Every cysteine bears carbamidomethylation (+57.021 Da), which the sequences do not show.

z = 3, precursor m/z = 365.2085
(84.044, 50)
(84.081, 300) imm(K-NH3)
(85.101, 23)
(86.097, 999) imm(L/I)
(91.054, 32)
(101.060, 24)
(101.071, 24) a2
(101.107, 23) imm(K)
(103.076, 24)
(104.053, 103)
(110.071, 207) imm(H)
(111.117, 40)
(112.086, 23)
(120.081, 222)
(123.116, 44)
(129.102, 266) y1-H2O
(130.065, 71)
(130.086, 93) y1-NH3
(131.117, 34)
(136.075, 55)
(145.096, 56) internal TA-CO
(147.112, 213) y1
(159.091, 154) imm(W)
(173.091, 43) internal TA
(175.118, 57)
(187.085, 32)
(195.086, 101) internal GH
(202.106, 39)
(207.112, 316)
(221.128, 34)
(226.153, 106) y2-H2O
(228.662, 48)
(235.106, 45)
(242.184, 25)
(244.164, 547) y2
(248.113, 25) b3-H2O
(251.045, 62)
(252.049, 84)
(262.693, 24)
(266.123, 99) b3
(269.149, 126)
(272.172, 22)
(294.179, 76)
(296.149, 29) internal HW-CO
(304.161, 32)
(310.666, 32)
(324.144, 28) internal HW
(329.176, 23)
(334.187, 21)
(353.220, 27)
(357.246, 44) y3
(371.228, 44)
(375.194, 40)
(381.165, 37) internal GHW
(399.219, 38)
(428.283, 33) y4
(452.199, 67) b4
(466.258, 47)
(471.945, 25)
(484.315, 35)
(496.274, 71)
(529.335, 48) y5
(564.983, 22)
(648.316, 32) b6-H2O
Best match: AGHWITAIPK
Confidence: 99%
Close rivals: nothing close
Elemental formula: C52H80N14O12
Calculated mass: 1092.6080 Da
Explained intensity: 62%
Cleavages seen: 7 of 9
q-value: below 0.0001
Protein match: Putative ATP-dependent DNA helicase Lhr (NITMOv2_1042, A0A0K2G950)
Protein's organism: Nitrospira moscoviensis

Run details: Taxonomy: Nitrospira moscoviensis. Conditions of this sample: run type: fraction series; strain: M-1; genome: NZ_CP011801.1; material: cells; medium: NOB mineral salts medium with nitrite; setting: membrane bioreactor, steady state; extract: soluble protein fraction, high pH reversed-phase fractionated; fraction: high pH fraction 6. The protein sample was treated with trypsin for digestion. The peptides were measured on Q Exactive.